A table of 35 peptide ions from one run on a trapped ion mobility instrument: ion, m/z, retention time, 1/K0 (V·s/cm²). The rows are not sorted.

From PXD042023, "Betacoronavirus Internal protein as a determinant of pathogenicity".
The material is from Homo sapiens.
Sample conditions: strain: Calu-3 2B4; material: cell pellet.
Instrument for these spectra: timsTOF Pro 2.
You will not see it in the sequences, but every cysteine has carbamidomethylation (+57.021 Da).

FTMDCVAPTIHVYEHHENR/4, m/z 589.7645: 30.5 min, 1/K0 0.858
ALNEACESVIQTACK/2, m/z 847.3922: 28.6 min, 1/K0 1.051
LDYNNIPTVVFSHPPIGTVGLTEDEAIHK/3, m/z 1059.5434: 46.9 min, 1/K0 1.187
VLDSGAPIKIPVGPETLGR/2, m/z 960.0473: 41.2 min, 1/K0 1.214
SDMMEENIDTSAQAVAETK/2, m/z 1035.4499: 36.0 min, 1/K0 1.182
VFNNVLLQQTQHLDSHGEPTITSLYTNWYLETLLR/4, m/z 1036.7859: 53.6 min, 1/K0 1.185
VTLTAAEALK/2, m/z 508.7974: 28.5 min, 1/K0 0.847
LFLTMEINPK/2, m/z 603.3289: 42.3 min, 1/K0 0.946
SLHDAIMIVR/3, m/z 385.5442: 30.6 min, 1/K0 0.743
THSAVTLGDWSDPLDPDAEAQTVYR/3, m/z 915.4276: 44.2 min, 1/K0 1.017
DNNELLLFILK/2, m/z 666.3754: 54.1 min, 1/K0 0.954
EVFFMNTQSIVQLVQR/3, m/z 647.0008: 51.8 min, 1/K0 0.892
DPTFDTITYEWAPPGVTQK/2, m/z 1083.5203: 47.8 min, 1/K0 1.221
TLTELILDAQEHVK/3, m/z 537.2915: 42.4 min, 1/K0 0.809
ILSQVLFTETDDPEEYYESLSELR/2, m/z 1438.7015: 52.9 min, 1/K0 1.415
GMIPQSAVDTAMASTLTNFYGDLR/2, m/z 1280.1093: 53.5 min, 1/K0 1.353
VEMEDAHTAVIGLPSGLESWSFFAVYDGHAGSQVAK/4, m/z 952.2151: 51.5 min, 1/K0 1.174
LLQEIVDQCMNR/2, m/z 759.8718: 37.3 min, 1/K0 1.039
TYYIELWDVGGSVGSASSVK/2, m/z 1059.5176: 47.8 min, 1/K0 1.221
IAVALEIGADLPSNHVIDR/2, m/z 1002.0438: 42.8 min, 1/K0 1.278
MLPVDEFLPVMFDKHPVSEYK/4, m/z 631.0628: 48.8 min, 1/K0 0.914
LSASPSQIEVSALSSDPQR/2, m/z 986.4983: 37.0 min, 1/K0 1.165
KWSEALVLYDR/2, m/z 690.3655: 34.5 min, 1/K0 0.979
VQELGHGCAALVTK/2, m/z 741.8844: 20.6 min, 1/K0 1.039
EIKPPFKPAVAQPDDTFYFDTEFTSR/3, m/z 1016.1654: 44.1 min, 1/K0 1.110
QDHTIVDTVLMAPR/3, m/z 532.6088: 38.5 min, 1/K0 0.827
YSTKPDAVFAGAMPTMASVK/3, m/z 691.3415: 39.0 min, 1/K0 1.018
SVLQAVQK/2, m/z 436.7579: 16.2 min, 1/K0 0.771
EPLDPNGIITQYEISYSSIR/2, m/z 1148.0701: 49.4 min, 1/K0 1.258
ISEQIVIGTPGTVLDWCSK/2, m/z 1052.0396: 47.4 min, 1/K0 1.205
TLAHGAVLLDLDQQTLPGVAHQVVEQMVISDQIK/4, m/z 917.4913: 52.2 min, 1/K0 1.129
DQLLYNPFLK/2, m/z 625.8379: 46.2 min, 1/K0 0.940
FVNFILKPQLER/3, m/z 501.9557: 40.0 min, 1/K0 0.824
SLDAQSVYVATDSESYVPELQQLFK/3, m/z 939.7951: 53.0 min, 1/K0 1.122
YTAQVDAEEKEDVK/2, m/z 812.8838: 16.7 min, 1/K0 1.100